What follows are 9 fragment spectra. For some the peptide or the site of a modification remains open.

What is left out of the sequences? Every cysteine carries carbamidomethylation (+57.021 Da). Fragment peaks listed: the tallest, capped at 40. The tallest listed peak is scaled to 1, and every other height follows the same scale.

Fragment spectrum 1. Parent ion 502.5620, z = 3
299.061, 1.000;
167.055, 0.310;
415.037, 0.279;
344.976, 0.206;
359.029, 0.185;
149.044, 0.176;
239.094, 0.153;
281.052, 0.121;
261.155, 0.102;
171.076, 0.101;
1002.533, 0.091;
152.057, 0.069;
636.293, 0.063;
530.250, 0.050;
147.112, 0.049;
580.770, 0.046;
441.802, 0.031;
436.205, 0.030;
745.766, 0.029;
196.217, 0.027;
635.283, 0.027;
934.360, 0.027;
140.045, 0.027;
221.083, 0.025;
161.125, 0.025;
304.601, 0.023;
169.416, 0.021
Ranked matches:
  QSETSTVHNMENK at M+1 (90%)
Assignments:
299.061, 1.000 "none";
167.055, 0.310 "none";
415.037, 0.279 "none";
344.976, 0.206 "none";
359.029, 0.185 "none";
149.044, 0.176 "none";
239.094, 0.153 "none";
281.052, 0.121 "none";
261.155, 0.102 "y2";
171.076, 0.101 "none";
1002.533, 0.091 "none";
152.057, 0.069 "none";
636.293, 0.063 "y11-H2O²⁺";
530.250, 0.050 "y9²⁺";
147.112, 0.049 "y1";
580.770, 0.046 "y10²⁺";
441.802, 0.031 "none";
436.205, 0.030 "y7²⁺";
745.766, 0.029 "none";
196.217, 0.027 "none";
635.283, 0.027 "y5";
934.360, 0.027 "none";
140.045, 0.027 "none";
221.083, 0.025 "none";
161.125, 0.025 "none";
304.601, 0.023 "none";
169.416, 0.021 "none"

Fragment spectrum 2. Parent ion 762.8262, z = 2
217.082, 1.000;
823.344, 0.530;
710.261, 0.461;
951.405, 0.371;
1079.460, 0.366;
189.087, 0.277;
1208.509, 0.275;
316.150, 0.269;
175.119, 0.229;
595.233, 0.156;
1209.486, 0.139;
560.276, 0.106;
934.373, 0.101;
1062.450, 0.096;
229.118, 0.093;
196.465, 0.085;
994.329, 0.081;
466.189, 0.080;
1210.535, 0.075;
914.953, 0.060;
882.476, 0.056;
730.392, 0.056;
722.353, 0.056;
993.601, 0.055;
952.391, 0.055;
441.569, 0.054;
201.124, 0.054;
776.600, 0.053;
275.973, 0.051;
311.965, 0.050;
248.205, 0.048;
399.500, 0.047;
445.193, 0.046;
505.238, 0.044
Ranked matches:
  SEVEQQIDECMR at M+1 (99%)
Assignments:
217.082, 1.000 "b2";
823.344, 0.530 "y6";
710.261, 0.461 "y5";
951.405, 0.371 "y7";
1079.460, 0.366 "y8";
189.087, 0.277 "a2";
1208.509, 0.275 "y9";
316.150, 0.269 "b3";
175.119, 0.229 "y1";
595.233, 0.156 "y4";
1209.486, 0.139 "none";
560.276, 0.106 "none";
934.373, 0.101 "y7-NH3";
1062.450, 0.096 "none";
229.118, 0.093 "int(EV)";
196.465, 0.085 "none";
994.329, 0.081 "none";
466.189, 0.080 "y3";
1210.535, 0.075 "none";
914.953, 0.060 "none";
882.476, 0.056 "none";
730.392, 0.056 "none";
722.353, 0.056 "none";
993.601, 0.055 "none";
952.391, 0.055 "none";
441.569, 0.054 "none";
201.124, 0.054 "int(EV-CO)";
776.600, 0.053 "none";
275.973, 0.051 "none";
311.965, 0.050 "none";
248.205, 0.048 "none";
399.500, 0.047 "none";
445.193, 0.046 "b4";
505.238, 0.044 "none"

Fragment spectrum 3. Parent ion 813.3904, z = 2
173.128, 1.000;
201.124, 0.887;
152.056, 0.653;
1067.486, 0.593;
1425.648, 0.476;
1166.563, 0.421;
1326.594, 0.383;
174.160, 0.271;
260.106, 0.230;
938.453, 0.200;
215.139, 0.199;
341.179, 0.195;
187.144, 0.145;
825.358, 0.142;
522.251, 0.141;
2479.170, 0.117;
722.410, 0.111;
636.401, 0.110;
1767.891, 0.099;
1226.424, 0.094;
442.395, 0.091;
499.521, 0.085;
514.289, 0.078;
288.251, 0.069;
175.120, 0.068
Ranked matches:
  TVVCVELSTS(+27.99)PDKY (35%)
  TVVCVELS(+27.99)TSPDKY (35%)
  TVVCVELST(+27.99)SPDKY (20%)
The doubt is over which residue is modified.
Assignments for the leading candidate:
173.128, 1.000 "a2";
201.124, 0.887 "b2";
152.056, 0.653 "none";
1067.486, 0.593 "y9";
1425.648, 0.476 "y12";
1166.563, 0.421 "y10";
1326.594, 0.383 "y11";
174.160, 0.271 "none";
260.106, 0.230 "int(VC)";
938.453, 0.200 "y8";
215.139, 0.199 "none";
341.179, 0.195 "int(PDK)";
187.144, 0.145 "none";
825.358, 0.142 "y7";
522.251, 0.141 "y4";
2479.170, 0.117 "none";
722.410, 0.111 "none";
636.401, 0.110 "none";
1767.891, 0.099 "none";
1226.424, 0.094 "none";
442.395, 0.091 "none";
499.521, 0.085 "none";
514.289, 0.078 "none";
288.251, 0.069 "none";
175.120, 0.068 "none"

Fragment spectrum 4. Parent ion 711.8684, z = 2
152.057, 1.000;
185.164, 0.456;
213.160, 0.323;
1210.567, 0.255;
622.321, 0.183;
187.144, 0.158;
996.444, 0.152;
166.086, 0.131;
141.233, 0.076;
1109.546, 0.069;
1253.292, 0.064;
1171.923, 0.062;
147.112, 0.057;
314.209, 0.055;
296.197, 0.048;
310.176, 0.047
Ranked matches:
  IVTIMQN(+0.98)PSQYK (65%)
  IVTIMQ(+0.98)NPSQYK (30%)
The doubt is over which residue is modified.
Assignments for the leading candidate:
152.057, 1.000 "none";
185.164, 0.456 "a2";
213.160, 0.323 "b2";
1210.567, 0.255 "y10";
622.321, 0.183 "y5";
187.144, 0.158 "none";
996.444, 0.152 "y8";
166.086, 0.131 "none";
141.233, 0.076 "none";
1109.546, 0.069 "y9";
1253.292, 0.064 "none";
1171.923, 0.062 "none";
147.112, 0.057 "y1";
314.209, 0.055 "b3";
296.197, 0.048 "b3-H2O";
310.176, 0.047 "y2"

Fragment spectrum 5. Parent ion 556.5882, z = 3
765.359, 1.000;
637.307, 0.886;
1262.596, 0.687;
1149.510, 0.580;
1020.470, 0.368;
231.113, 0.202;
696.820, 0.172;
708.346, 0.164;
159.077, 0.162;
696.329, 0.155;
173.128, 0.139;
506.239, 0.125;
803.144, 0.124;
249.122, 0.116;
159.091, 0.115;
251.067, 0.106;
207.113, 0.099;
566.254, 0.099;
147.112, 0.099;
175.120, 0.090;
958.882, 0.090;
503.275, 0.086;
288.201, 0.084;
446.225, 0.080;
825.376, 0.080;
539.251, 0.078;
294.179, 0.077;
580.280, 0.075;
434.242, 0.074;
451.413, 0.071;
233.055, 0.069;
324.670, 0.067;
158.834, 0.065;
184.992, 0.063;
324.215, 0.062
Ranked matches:
  EFELEQ(+0.98)ENTESRR (55%)
  EFELEQEN(+0.98)TESRR (45%)
The doubt is over which residue is modified.
Assignments for the leading candidate:
765.359, 1.000 "none";
637.307, 0.886 "none";
1262.596, 0.687 "y10";
1149.510, 0.580 "y9";
1020.470, 0.368 "y8";
231.113, 0.202 "none";
696.820, 0.172 "none";
708.346, 0.164 "none";
159.077, 0.162 "none";
696.329, 0.155 "y11²⁺";
173.128, 0.139 "none";
506.239, 0.125 "none";
803.144, 0.124 "none";
249.122, 0.116 "a2";
159.091, 0.115 "none";
251.067, 0.106 "none";
207.113, 0.099 "none";
566.254, 0.099 "y9-H2O²⁺";
147.112, 0.099 "none";
175.120, 0.090 "y1";
958.882, 0.090 "none";
503.275, 0.086 "none";
288.201, 0.084 "none";
446.225, 0.080 "y7²⁺";
825.376, 0.080 "none";
539.251, 0.078 "none";
294.179, 0.077 "none";
580.280, 0.075 "none";
434.242, 0.074 "none";
451.413, 0.071 "none";
233.055, 0.069 "none";
324.670, 0.067 "y5²⁺";
158.834, 0.065 "none";
184.992, 0.063 "none";
324.215, 0.062 "none"

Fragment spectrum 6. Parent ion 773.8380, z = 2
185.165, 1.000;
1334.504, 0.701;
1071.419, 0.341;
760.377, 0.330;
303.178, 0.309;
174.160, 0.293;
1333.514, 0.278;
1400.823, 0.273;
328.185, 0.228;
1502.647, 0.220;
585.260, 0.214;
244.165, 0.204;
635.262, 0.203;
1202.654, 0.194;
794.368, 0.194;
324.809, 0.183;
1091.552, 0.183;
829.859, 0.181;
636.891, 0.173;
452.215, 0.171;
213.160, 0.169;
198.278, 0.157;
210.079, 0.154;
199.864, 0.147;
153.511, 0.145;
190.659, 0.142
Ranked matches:
  VIDFGSSCFDDQR at M+1 (75%)
  anything else (25%)
Assignments:
185.165, 1.000 "a2";
1334.504, 0.701 "none";
1071.419, 0.341 "y9";
760.377, 0.330 "none";
303.178, 0.309 "y2";
174.160, 0.293 "none";
1333.514, 0.278 "y11";
1400.823, 0.273 "none";
328.185, 0.228 "b3";
1502.647, 0.220 "none";
585.260, 0.214 "none";
244.165, 0.204 "none";
635.262, 0.203 "none";
1202.654, 0.194 "none";
794.368, 0.194 "none";
324.809, 0.183 "none";
1091.552, 0.183 "none";
829.859, 0.181 "none";
636.891, 0.173 "none";
452.215, 0.171 "none";
213.160, 0.169 "b2";
198.278, 0.157 "none";
210.079, 0.154 "none";
199.864, 0.147 "none";
153.511, 0.145 "none";
190.659, 0.142 "none"

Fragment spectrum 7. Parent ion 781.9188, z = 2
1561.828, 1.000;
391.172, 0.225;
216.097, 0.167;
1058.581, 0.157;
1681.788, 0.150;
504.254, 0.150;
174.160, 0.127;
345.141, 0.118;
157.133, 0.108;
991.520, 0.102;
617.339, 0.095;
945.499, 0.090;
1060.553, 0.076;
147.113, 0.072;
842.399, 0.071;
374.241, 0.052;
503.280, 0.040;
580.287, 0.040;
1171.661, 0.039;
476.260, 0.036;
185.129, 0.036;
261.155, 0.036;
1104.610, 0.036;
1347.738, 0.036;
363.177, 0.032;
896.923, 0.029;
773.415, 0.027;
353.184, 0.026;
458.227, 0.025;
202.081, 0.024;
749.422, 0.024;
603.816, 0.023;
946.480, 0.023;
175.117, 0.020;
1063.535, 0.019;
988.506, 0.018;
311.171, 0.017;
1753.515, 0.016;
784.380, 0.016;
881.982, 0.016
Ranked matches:
  SQELLNQFVEINK at M+1 (99%)
Assignments:
1561.828, 1.000 "prec";
391.172, 0.225 "none";
216.097, 0.167 "b2";
1058.581, 0.157 "none";
1681.788, 0.150 "none";
504.254, 0.150 "none";
174.160, 0.127 "none";
345.141, 0.118 "b3";
157.133, 0.108 "none";
991.520, 0.102 "y8";
617.339, 0.095 "none";
945.499, 0.090 "none";
1060.553, 0.076 "none";
147.113, 0.072 "y1";
842.399, 0.071 "none";
374.241, 0.052 "y3";
503.280, 0.040 "y4";
580.287, 0.040 "none";
1171.661, 0.039 "none";
476.260, 0.036 "none";
185.129, 0.036 "none";
261.155, 0.036 "y2";
1104.610, 0.036 "y9";
1347.738, 0.036 "none";
363.177, 0.032 "none";
896.923, 0.029 "none";
773.415, 0.027 "none";
353.184, 0.026 "none";
458.227, 0.025 "b4";
202.081, 0.024 "none";
749.422, 0.024 "y6";
603.816, 0.023 "none";
946.480, 0.023 "none";
175.117, 0.020 "none";
1063.535, 0.019 "none";
988.506, 0.018 "none";
311.171, 0.017 "none";
1753.515, 0.016 "none";
784.380, 0.016 "none";
881.982, 0.016 "none"

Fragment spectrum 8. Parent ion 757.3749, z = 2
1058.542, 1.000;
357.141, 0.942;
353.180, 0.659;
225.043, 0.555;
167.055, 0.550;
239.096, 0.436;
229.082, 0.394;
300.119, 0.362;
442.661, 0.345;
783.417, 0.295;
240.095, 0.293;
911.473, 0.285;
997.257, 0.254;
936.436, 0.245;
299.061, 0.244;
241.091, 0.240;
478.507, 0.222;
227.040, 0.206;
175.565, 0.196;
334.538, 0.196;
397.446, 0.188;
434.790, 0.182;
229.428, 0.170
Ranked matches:
  (+26.02)-SDAGVFQNLSFFR (85%)
  anything else (15%)
Assignments:
1058.542, 1.000 "y8";
357.141, 0.942 "b4";
353.180, 0.659 "none";
225.043, 0.555 "none";
167.055, 0.550 "none";
239.096, 0.436 "none";
229.082, 0.394 "b2";
300.119, 0.362 "b3";
442.661, 0.345 "none";
783.417, 0.295 "y6";
240.095, 0.293 "none";
911.473, 0.285 "y7";
997.257, 0.254 "none";
936.436, 0.245 "none";
299.061, 0.244 "none";
241.091, 0.240 "none";
478.507, 0.222 "none";
227.040, 0.206 "none";
175.565, 0.196 "none";
334.538, 0.196 "none";
397.446, 0.188 "none";
434.790, 0.182 "none";
229.428, 0.170 "none"

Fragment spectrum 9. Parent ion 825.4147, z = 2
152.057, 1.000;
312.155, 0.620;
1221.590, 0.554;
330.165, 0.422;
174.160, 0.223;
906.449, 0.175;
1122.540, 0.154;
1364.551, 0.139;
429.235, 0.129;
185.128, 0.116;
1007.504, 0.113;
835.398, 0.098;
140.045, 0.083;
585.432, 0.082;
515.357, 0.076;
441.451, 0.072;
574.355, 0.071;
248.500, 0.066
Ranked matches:
  DTLVVDTATAAATSGEK (90%)
Assignments:
152.057, 1.000 "none";
312.155, 0.620 "b3-H2O";
1221.590, 0.554 "y13";
330.165, 0.422 "b3";
174.160, 0.223 "none";
906.449, 0.175 "y10";
1122.540, 0.154 "y12";
1364.551, 0.139 "none";
429.235, 0.129 "b4";
185.128, 0.116 "none";
1007.504, 0.113 "y11";
835.398, 0.098 "none";
140.045, 0.083 "none";
585.432, 0.082 "none";
515.357, 0.076 "none";
441.451, 0.072 "none";
574.355, 0.071 "none";
248.500, 0.066 "none"

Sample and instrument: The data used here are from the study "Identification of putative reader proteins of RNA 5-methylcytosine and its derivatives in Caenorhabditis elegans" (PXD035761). Derived from Caenorhabditis elegans. Proteins were digested with trypsin. What were the spectra measured on? Q Exactive. Charge deconvolution was applied to those fragments whose charge was readable.